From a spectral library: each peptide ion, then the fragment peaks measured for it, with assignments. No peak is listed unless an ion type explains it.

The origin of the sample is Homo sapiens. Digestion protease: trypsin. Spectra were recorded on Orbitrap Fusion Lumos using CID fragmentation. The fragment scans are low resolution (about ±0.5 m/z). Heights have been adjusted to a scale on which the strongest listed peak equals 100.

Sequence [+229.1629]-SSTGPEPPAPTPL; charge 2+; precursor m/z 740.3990
1. ion 229.20: 16 "y2+"
2. ion 409.30: 8 "y4-H2O+"
3. ion 427.28: 34 "y4+"
4. ion 505.32: 2 "b3+"
5. ion 562.34: 1 "b4+"
6. ion 595.43: 2 "y6+"
7. ion 674.50: 3 "y7-H2O+"
8. ion 692.47: 73 "y7+"
9. ion 693.53: 2 "y7+ M+1"
10. ion 731.46: 18 "precursor-H2O++"
11. ion 770.46: 1 "b6-H2O+"
12. ion 788.47: 82 "b6+"
13. ion 885.51: 3 "b7+"
14. ion 975.59: 2 "y10+"
15. ion 1035.59: 2 "b9-H2O+"
16. ion 1053.66: 100 "b9+"
17. ion 1233.70: 1 "b11-H2O+"
18. ion 1251.69: 35 "b11+"
Reliability: high